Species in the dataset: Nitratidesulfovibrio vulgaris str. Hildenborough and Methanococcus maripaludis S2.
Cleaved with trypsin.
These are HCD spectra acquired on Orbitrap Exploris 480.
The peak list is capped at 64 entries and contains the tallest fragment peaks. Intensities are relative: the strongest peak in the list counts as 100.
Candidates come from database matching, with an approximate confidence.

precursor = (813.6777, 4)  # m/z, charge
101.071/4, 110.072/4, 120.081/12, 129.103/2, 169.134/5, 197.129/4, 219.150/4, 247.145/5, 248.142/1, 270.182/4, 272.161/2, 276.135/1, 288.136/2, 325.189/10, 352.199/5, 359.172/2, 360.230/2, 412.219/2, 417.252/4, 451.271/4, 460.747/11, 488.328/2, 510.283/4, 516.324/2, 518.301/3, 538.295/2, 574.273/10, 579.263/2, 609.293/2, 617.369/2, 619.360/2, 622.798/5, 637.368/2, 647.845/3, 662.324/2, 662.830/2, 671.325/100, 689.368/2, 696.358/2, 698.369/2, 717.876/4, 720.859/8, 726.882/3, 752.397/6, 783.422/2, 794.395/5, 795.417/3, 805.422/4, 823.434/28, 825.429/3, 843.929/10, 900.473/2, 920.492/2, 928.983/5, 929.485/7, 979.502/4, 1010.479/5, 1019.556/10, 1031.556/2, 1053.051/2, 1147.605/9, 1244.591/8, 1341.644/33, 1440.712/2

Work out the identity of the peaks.
696.358 is y6, 1010.479 is y9 +GQE, 574.273 is y10 2+ +H, 1244.591 is y11 +P, 622.798 is y11 2+, 1341.644 is y12 +P, 671.325 is y12 2+, 1440.712 is y13 +V, 720.859 is y13 2+, 794.395 is y14 2+ +F, 843.929 is y15 2+ +V, 900.473 is y16 2+ +L, 928.983 is y17 2+ +G, 979.502 is y18 2+ +T, 1053.051 is y19 2+ +F, 352.199 is b3 +TLH, 451.271 is b4 +V, 538.295 is b5 +S, 637.368 is b6 +V, 752.397 is b7 +D, 823.434 is b8 +A, 412.219 is b8 2+, 920.492 is b9 +P, 460.747 is b9 2+, 1019.556 is b10 +V, 510.283 is b10 2+, 1147.605 is b11 +Q, 647.845 is b12 2+ +F, 698.369 is b13 2+ +T, 726.882 is b14 2+ +G, 783.422 is b15 2+ +L, 662.324 is y12-H2O 2+, 197.129 is b2-H2O, 619.360 is b6-H2O, 805.422 is b8-H2O, 689.368 is b13-H2O 2+, 717.876 is b14-H2O 2+, 219.150 is int. VF-CO, 247.145 is int. VF, 248.142 is int. QF-CO, 270.182 is int. GLV, 272.161 is int. TGL, 276.135 is int. QF, 325.189 is int. PVQ, 360.230 is int. LVF, 417.252 is int. GLVF, 101.071 is Q immonium, 110.072 is H immonium, 120.081 is F immonium, 662.830 is y12-H2O 2+ M+1, 929.485 is y17 2+ M+1

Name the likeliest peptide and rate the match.
TLHVSVDAPVQFTGLVFVPPHGQEVFSMGR
How sure: high

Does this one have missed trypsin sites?
None.